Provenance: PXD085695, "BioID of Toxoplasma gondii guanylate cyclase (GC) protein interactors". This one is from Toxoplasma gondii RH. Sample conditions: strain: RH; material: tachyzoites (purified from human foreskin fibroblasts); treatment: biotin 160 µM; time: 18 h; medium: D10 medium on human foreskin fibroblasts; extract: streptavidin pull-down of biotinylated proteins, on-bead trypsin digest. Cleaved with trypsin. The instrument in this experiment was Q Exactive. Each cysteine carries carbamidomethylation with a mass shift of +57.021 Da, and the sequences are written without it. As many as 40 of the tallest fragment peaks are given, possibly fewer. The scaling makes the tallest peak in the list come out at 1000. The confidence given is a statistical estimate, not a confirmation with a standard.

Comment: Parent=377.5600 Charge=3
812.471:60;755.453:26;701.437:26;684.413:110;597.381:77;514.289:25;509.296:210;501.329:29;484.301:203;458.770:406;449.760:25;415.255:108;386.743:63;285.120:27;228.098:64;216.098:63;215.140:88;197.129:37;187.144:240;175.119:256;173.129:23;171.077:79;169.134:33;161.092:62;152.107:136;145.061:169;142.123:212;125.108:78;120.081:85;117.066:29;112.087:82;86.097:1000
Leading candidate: LTSGASLGLRR - secure
Modified residues: none; Chemical formula: C47H87N17O15; Intensity explained: 80%; Bonds covered: 7 of 10; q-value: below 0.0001; Order not fixed by the main ion series: S6-L7, G8-R10
Annotated peaks:
* 175.119 = y1
* 501.329 = y4
* 701.437 = y6
* 386.743 = y7(2+)
* 415.255 = y8(2+)
* 458.770 = y9(2+)
* 509.296 = y10(2+)
* 215.140 = b2
* 484.301 = y4-NH3
* 597.381 = y5-NH3
* 684.413 = y6-NH3
* 755.453 = y7-NH3
* 812.471 = y8-NH3
* 449.760 = y9-H2O(2+)
* 197.129 = b2-H2O
* 187.144 = a2
* 117.066 = internal SG-CO
* 145.061 = internal SG
* 216.098 = internal SGA
* 86.097 = immonium L/I
* 112.087 = immonium R-NH3